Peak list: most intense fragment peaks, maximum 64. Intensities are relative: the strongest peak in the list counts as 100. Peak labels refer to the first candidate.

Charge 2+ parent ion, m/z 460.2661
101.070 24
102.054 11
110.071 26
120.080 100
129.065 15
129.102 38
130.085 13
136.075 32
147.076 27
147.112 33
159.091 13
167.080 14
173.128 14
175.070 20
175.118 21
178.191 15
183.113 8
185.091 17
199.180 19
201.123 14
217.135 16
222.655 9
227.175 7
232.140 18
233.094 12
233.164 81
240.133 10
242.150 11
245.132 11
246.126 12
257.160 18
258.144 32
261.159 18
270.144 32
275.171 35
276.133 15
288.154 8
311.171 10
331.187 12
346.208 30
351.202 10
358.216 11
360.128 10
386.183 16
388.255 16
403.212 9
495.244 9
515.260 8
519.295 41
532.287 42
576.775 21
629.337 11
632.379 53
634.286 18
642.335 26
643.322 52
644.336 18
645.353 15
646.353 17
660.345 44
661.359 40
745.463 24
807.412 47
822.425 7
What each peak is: 101.070 Imm-Q, 129.102 y1-H2O, 130.085 y1-NH3, 147.076 a2, 147.112 y1, 175.070 b2, 257.160 y2-H2O, 258.144 y2-NH3, 270.144 b3-H2O, 275.171 y2, 288.154 b3, 358.216 int. LIM, 388.255 y3, 519.295 y4, 632.379 y5, 745.463 y6
Top candidate: SSLIMLQK [high, 99%]
Elemental formula: C40H74N10O12S
Calculated mass: 918.5208 Da
Precursor mass error: -3.5 ppm
Share of listed intensity explained: 30%
From protein: Protein Aster-C (GRAMD1C, Q8IYS0)
Residues: 639-646
Residues the ladder does not order: none

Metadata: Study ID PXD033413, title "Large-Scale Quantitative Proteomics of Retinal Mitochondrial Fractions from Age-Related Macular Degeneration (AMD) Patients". Species: Homo sapiens. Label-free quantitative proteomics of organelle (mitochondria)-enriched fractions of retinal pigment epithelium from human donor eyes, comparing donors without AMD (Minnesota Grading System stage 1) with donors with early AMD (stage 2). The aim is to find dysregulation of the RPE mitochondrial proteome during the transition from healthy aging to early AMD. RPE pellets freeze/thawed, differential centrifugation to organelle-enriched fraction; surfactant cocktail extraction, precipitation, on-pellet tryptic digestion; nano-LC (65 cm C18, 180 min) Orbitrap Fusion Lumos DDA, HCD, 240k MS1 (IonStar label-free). The sample: material: retinal pigment epithelium, organelle-enriched fraction; clinical group: no AMD (Minnesota Grading System stage 1). Protease used: trypsin. MS instrument: Orbitrap Fusion Lumos.